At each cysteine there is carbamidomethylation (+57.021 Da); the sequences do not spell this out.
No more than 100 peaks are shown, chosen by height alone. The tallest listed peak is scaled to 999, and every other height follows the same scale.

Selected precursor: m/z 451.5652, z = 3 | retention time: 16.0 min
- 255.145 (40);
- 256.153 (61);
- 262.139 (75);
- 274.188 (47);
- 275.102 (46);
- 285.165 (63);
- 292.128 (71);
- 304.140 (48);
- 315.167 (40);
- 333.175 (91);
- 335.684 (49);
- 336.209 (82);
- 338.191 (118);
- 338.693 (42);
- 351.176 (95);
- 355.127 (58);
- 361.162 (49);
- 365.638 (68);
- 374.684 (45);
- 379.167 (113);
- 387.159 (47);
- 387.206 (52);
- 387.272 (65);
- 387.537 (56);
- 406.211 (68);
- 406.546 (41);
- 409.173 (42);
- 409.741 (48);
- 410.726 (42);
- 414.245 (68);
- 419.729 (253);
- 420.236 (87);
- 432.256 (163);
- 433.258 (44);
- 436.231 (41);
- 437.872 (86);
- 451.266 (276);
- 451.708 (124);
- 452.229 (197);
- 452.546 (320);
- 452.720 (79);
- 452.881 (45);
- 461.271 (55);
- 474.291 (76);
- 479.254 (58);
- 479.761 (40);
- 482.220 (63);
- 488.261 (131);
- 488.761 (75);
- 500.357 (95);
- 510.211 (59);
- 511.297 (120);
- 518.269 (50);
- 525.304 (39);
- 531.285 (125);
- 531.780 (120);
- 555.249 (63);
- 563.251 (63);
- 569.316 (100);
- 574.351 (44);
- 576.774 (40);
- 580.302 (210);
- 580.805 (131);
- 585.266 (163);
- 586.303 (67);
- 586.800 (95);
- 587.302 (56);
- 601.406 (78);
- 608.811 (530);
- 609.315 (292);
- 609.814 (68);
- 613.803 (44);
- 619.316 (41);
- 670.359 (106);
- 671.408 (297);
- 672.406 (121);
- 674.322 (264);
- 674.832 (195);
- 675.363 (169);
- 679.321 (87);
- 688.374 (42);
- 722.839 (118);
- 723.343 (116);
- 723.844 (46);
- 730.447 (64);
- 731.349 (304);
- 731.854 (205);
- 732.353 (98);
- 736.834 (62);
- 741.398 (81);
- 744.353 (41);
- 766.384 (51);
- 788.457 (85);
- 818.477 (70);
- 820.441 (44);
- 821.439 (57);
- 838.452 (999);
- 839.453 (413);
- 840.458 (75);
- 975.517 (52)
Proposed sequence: YQGGEFPLKADK 90%
Calculated monoisotopic mass: 1351.6772 Da
Matched intensity: 13%
Cleavages seen: 7 of 11
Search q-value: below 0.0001
Residues the ladder does not order: Y1-Q2, G3-E5, D11-K12
Peaks accounted for:
262.139	y2
275.102	b2-NH3
292.128	b2
315.167	y3-H2O
333.175	y3
336.209	y6^2+
409.741	y7^2+
461.271	y4
531.285	y10^2+
574.351	y5
586.303	y11-H2O^2+
586.800	y11-NH3^2+
587.302	y11-NH3^2+ isotope
671.408	y6
672.406	y6 isotope
818.477	y7
Probable second peptide in the scan: MVINMGPSHPATHGTVR (4+, m/z 451.98): y2 274.188, y4 432.256, y5 569.316, y6 670.359, y7 741.398, y8 838.452

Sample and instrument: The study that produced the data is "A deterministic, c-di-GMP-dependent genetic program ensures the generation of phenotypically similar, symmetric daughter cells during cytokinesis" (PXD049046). Sample origin: Myxococcus xanthus. The sample: material: cells; treatment: biotin 100 µM and cephalexin 35 µg/ml; time: 4 h; medium: 1% CTT liquid medium; extract: streptavidin enrichment of biotinylated proteins, on-bead tryptic digest. Proteins were proteolysed with trypsin. Mass spectrometer Orbitrap Exploris 480, fragmentation HCD.